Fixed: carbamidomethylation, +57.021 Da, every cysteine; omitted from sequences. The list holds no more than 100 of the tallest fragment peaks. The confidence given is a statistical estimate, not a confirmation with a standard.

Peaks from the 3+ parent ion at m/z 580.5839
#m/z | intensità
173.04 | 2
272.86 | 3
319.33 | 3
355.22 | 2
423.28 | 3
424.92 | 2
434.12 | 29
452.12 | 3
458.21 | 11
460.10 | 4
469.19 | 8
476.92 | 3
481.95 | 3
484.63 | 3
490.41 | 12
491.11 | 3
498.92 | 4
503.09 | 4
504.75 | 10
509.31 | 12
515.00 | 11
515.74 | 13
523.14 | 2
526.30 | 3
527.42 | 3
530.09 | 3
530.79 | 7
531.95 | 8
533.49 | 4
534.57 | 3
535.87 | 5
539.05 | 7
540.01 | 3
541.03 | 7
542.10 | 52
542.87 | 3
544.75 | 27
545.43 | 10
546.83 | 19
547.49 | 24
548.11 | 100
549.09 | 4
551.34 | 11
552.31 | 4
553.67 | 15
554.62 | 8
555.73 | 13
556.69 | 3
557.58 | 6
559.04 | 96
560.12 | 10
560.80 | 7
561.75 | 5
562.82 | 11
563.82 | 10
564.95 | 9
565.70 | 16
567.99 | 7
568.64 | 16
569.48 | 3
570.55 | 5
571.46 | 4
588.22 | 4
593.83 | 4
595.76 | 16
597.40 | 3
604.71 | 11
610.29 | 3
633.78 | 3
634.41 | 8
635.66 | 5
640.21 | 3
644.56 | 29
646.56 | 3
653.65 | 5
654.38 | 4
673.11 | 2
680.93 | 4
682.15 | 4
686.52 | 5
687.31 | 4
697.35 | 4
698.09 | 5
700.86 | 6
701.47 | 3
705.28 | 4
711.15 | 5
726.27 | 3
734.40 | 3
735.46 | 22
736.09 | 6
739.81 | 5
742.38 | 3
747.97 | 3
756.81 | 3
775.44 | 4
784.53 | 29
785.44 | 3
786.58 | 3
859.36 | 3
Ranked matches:
* SRTASLT(ph)S(ph)AASIDGSR, probability 0.45
* SRTAS(ph)LTS(ph)AASIDGSR, probability 0.15
* S(ph)RTASLTS(ph)AASIDGSR, probability 0.15
* S(ph)RTAS(ph)LTSAASIDGSR, probability 0.05
Protein: Protein NDRG2 (Ndrg2, Q9QYG0)
Organism: Mus musculus
Measured neutral mass: 1738.730 Da
Ion assignments for the leading candidate:
m/z 434.12: y4
m/z 705.28: y7
m/z 562.82: y10++
m/z 469.19: b9-H3PO4++
m/z 509.31: b9-H2O++
m/z 504.75: b10-H3PO4++
m/z 544.75: b10-H2O++
m/z 604.71: b12-H3PO4++
m/z 734.40: b15-H3PO4++
m/z 553.67: b10++ or y10-H2O++
m/z 548.11: precursor-H3PO4+++

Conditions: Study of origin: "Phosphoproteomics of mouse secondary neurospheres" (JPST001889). The sample analysed here came from Mus musculus. Proteins extracted from secondary neurospheres, digested, phosphopeptides enriched by HAMMOC (hydroxy acid-modified metal oxide chromatography), label-free nanoLC-MS/MS on LTQ Orbitrap, Mascot search, phosphopeptide peak areas clustered. Sample details: material: secondary neurospheres (neural stem cells). Enzyme used for proteolysis: trypsin. Acquisition was done on LTQ Orbitrap. Fragment m/z values are accurate only to about 0.5.